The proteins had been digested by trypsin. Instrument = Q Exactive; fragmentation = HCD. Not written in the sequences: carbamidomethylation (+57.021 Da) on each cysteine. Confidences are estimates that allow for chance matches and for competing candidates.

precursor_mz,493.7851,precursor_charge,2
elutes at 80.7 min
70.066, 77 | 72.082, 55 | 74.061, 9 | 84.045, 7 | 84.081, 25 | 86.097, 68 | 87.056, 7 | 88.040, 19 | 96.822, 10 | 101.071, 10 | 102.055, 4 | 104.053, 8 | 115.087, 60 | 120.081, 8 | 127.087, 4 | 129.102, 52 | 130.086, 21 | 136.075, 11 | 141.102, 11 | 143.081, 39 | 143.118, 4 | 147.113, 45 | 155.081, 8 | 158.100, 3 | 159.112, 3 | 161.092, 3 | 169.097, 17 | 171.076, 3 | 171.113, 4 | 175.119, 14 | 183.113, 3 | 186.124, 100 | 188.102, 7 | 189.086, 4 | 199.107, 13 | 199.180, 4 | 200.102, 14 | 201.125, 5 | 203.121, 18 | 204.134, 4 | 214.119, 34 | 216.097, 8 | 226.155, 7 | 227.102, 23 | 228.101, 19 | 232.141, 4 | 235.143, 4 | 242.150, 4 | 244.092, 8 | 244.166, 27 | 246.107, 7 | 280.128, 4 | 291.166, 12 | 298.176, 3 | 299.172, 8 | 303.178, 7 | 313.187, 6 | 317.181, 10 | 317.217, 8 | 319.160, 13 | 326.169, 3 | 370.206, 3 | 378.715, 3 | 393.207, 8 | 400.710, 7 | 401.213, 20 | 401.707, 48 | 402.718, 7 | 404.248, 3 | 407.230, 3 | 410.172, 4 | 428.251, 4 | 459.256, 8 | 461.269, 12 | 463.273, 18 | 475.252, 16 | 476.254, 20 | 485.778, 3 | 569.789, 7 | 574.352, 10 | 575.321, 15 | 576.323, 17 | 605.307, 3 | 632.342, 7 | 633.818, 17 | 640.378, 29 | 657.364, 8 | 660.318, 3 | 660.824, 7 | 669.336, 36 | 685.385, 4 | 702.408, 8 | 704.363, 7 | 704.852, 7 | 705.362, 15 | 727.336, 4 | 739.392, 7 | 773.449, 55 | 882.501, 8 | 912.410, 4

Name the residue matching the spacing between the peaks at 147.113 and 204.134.
The distance between the peaks is 57.021, which fits the residue mass of glycine (G), 57.021.

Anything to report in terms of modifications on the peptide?
None.

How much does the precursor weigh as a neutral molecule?
The m/z less the proton mass (1.00728), all multiplied by 2, is 985.556 Da.

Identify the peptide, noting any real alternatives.
NVAQLGISGK (prob. 99%)

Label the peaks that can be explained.
72.082	immonium V
84.045	immonium Q-NH3
84.081	immonium K-NH3
86.097	immonium L/I
87.056	a1
101.071	immonium Q
129.102	y1-H2O
130.086	y1-NH3
147.113	y1
186.124	a2
204.134	y2
214.119	b2
291.166	y3
299.172	internal-VAQ
313.187	internal-AQL
370.206	internal-AQLG
378.715	y8-NH3^2
404.248	y4
428.251	y9-NH3^2
461.269	y5
574.352	y6
685.385	y7-NH3
702.408	y7
773.449	y8